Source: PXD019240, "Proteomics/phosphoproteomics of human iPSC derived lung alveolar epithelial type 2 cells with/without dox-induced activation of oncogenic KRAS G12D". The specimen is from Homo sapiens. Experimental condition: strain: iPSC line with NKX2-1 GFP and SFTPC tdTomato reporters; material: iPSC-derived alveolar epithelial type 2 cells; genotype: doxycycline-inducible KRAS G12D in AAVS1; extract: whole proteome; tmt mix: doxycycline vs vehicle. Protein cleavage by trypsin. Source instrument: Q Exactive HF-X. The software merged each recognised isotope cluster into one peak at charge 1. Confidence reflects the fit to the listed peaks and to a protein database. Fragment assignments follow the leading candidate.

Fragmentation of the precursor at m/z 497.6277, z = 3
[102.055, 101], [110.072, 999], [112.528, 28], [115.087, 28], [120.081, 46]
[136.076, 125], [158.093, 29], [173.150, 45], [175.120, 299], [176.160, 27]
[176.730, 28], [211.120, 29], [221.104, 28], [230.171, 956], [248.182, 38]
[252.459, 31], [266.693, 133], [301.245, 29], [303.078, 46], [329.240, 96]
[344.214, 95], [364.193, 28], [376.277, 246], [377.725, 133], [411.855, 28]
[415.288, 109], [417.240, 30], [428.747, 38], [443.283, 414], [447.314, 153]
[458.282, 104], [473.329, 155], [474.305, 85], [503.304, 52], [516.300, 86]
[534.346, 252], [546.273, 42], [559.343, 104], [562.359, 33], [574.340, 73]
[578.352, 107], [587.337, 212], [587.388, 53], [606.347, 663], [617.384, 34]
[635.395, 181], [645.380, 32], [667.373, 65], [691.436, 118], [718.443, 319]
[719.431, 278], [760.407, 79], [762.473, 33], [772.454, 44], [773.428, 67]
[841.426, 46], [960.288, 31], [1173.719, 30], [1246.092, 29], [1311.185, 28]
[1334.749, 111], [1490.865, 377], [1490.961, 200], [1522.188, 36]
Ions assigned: 376.277 -> y1; 447.314 -> y2; 534.346 -> y3; 635.395 -> y4; 772.454 -> y5; 574.340 -> y8^2; 344.214 -> b2; 443.283 -> b3; 606.347 -> b4; 719.431 -> b5; 428.747 -> b6^2; 617.384 -> y4-18; 377.725 -> y5-18^2; 415.288 -> a3; 578.352 -> a4; 691.436 -> a5; 110.072 -> imm. H; 136.076 -> imm. Y; 230.171 -> tag ion
Candidate: [TMT6plex]-GGVYLHTSAK[TMT6plex] (0.99)
Modified residues: a TMT 6/10/11-plex tag on the N-terminus and a TMT 6/10/11-plex tag on K10
Elemental formula: C62[13C]8H113N15[15N]2O18
Calculated monoisotopic mass: 1489.8659 Da
Precursor mass error: -3.1 ppm
Intensity explained: 59%
Backbone bonds with an ion: 8 of 9
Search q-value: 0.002
Source protein: TBC1 domain family member 17 (TBC1D17, Q9HA65)
Species: Homo sapiens
Precursor neutral mass: 1489.861 Da
Residues whose order the peaks leave open: G1-G2